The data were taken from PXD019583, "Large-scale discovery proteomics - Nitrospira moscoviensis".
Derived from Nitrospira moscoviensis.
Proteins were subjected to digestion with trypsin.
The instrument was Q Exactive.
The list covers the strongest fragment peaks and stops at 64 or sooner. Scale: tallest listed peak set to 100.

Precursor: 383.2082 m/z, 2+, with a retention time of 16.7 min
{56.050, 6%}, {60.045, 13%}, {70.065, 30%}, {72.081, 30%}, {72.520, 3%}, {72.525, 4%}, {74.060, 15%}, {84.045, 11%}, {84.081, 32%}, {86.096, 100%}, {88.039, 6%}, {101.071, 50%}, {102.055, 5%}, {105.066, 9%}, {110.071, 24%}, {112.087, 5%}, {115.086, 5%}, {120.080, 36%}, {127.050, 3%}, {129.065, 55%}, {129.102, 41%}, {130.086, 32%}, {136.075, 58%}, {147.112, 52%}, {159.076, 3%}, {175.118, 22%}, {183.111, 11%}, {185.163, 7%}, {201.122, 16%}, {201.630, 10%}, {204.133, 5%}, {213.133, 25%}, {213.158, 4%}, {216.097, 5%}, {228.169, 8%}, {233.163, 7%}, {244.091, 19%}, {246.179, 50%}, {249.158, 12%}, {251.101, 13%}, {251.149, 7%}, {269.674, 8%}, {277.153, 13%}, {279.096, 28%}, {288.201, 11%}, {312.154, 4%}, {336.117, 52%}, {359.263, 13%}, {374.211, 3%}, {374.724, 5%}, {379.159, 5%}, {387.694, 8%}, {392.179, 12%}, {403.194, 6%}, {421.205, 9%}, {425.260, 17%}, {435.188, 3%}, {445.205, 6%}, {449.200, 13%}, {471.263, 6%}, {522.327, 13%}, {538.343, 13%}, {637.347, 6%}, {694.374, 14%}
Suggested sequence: AGDYIVK
ID confidence: 0.99
Molecular formula: C35H56N8O11
Theoretical neutral mass: 764.4069 Da
Intensity explained: 66%
Cleavages seen: 6 of 6
Interpreted peaks:
72.081 → V immonium
84.081 → K-NH3 immonium
86.096 → L/I immonium
88.039 → D immonium
101.071 → a2
129.065 → b2
129.102 → y1-H2O
130.086 → y1-NH3
136.075 → Y immonium
147.112 → y1
185.163 → IV-CO internal
213.158 → IV internal
216.097 → a3
228.169 → y2-H2O
244.091 → b3
246.179 → y2
249.158 → YI-CO internal
251.101 → DY-CO internal
277.153 → YI internal
279.096 → DY internal
336.117 → GDY internal
359.263 → y3
392.179 → DYI internal
449.200 → GDYI internal
522.327 → y4
637.347 → y5
694.374 → y6